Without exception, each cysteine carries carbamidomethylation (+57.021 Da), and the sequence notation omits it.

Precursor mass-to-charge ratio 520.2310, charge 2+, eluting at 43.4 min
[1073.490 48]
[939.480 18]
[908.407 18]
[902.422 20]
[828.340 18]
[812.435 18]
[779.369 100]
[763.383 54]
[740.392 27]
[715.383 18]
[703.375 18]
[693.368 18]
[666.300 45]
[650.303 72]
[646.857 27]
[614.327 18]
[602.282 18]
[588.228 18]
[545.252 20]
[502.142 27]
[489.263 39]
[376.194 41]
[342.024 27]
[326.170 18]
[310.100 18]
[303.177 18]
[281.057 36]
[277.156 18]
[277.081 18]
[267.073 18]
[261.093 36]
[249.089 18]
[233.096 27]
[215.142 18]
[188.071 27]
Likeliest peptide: MELESM[+15.9949]QR [0.65]; or M[+15.9949]ELESMQR [0.35]
The peaks do not settle the modification site.
Protein's organism: Fasciola hepatica
Assigned peaks for the leading candidate:
a2	233.096
b2	261.093
y2	303.177
y5	666.300
y6	779.369
y7	908.407

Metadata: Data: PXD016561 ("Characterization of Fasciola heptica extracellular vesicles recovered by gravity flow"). The sample was sourced from Fasciola hepatica. Experimental condition: material: extracellular vesicles from excretory-secretory products; time: adult stage, 5 h culture; extract: gravity flow dialysis isolation. Protease for the digest: trypsin.